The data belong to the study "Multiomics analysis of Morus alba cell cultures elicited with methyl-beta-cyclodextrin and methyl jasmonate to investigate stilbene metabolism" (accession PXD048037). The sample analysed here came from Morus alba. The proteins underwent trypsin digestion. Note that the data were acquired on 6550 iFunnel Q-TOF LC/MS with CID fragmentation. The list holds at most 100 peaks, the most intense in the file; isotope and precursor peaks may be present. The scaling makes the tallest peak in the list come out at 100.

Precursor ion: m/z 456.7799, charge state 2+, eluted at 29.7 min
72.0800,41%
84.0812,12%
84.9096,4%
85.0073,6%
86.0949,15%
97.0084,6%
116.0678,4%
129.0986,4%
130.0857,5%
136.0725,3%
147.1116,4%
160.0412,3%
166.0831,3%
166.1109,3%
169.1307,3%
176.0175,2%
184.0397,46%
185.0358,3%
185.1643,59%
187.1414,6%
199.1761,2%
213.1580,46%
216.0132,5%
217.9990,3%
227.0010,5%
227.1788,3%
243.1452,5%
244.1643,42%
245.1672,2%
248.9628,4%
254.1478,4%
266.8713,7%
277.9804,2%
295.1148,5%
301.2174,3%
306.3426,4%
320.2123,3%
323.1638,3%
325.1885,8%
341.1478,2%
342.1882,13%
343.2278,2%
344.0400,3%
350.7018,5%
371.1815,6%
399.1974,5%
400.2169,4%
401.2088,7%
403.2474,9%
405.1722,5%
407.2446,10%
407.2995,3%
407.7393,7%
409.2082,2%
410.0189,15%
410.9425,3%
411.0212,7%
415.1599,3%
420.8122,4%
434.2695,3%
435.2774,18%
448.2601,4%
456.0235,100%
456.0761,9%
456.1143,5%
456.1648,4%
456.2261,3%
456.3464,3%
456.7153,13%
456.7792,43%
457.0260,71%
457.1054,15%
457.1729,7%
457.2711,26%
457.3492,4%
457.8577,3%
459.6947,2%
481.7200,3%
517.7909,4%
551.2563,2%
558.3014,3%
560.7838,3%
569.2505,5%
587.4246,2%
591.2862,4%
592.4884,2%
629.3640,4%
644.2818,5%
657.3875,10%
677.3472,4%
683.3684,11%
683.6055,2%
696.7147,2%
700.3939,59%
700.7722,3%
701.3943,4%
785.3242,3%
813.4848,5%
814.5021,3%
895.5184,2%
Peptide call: VLAK(carb)DVPK
Posterior probability: 90%
Modified residues: carbamylation on K4 | Formula: C41H73N11O12 | Monoisotopic mass: 911.5440 Da | Precursor mass error: +1.3 ppm | Share of listed intensity explained: 40% | Backbone bonds with an ion: 6 of 7 | Residues whose order the peaks leave open: K4-D5
Matched peaks:
y6 700.3939
a2 185.1643
b2 213.1580
precursor²⁺ 456.7792
y2 244.1643
Imm-V 72.0800
Imm-L/I 86.0949
y6-NH3²⁺ 342.1882
Imm-K-NH3 84.0812
y6-NH3 683.3684
y7²⁺ 407.2446
y1-NH3 130.0857
y6²⁺ 350.7018
int AK(carb) 243.1452
y7 813.4848
precursor-NH3²⁺ 448.2601
y6 isotope 701.3943
y5 629.3640
y1 147.1116
y2 isotope 245.1672
y3 343.2278